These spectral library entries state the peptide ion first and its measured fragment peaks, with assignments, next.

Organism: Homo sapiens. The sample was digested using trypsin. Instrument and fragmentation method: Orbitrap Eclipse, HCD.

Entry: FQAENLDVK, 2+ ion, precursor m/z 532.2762
120.081;81 (F immonium)
129.102;11 (y1-H2O)
130.065;4
130.086;5 (y1-NH3)
147.113;14 (y1)
165.102;40
210.026;5
228.135;4 (int(NL))
239.099;3
242.082;6
246.182;25 (y2)
248.140;4 (a2)
259.109;16 (b2-NH3)
276.136;37 (b2)
303.146;3
315.131;8 (int(AEN))
343.166;5
347.173;5 (b3)
361.210;10 (y3)
403.132;7
415.133;3
426.168;3
428.215;3 (int(AENL))
449.738;8 (y8-H2O++)
474.292;4 (y4)
514.757;4
515.259;8
523.765;6 (precursor-NH3++)
528.742;5
539.252;4
543.246;9
588.337;10 (y5)
625.287;4
642.310;4
653.294;4
660.284;3
717.379;15 (y6)
788.417;100 (y7)
899.446;18 (y8-NH3)
916.474;6 (y8)
Certainty: 99%

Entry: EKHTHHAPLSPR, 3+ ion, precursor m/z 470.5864
129.101;56
136.075;13
157.133;17
175.118;17 (y1)
185.128;30
209.102;10
210.025;24
219.113;11
239.115;11
255.145;15 (y2-NH3)
285.173;24 (y5++)
319.174;14
329.670;11
359.202;16 (y3)
376.684;18 (b6-H2O++)
379.204;27
389.213;13
403.204;10
407.209;14
412.204;20 (b7-H2O++)
414.722;28
421.211;11 (b7++)
452.244;27
456.235;18
462.251;10
464.583;21 (precursor-H2O+++)
472.288;16 (y4)
488.320;11
539.311;9
557.280;23
569.343;100 (y5)
576.801;10 (y10++)
583.396;30
640.371;32 (y6)
641.360;13
658.329;60
711.485;13
757.397;37
777.407;12
828.436;12
Certainty: 99%